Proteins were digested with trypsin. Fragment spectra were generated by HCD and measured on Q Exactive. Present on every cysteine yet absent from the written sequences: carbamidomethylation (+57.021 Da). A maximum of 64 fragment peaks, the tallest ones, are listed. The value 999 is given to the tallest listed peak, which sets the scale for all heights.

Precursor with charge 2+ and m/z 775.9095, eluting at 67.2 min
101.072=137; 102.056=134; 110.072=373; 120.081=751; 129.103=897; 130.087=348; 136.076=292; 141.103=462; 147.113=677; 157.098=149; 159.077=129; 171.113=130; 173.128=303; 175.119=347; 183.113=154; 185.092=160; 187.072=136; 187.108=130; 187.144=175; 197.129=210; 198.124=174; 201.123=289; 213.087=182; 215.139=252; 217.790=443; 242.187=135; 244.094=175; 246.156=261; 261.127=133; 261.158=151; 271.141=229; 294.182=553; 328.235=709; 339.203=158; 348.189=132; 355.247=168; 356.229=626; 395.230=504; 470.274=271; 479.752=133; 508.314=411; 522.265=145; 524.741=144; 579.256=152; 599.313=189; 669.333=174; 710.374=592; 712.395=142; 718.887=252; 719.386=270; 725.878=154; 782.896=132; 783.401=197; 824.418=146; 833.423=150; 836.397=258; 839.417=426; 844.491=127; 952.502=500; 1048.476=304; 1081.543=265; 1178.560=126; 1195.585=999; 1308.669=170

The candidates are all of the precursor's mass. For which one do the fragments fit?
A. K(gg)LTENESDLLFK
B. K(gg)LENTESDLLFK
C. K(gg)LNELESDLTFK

Option C, K(gg)LNELESDLTFK.

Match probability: 0.99
Peak labels: y10 at 1195.585, y1-H2O at 129.103, imm(F) at 120.081, a2 at 328.235, y1 at 147.113, b2 at 356.229, y6 at 710.374, y2 at 294.182, y3 at 395.230, y8 at 952.502, y7 at 839.417, y4 at 508.314, y1-NH3 at 130.087, b3 at 470.274, y9 at 1081.543, int(LT) at 215.139, int(LT-H2O) at 197.129, b4 at 599.313, int(LT-CO) at 187.144, int(NE) at 244.094, y11 at 1308.669, b2-NH3 at 339.203, b6-NH3 at 824.418, b5 at 712.395, imm(E) at 102.056, y10-NH3 at 1178.560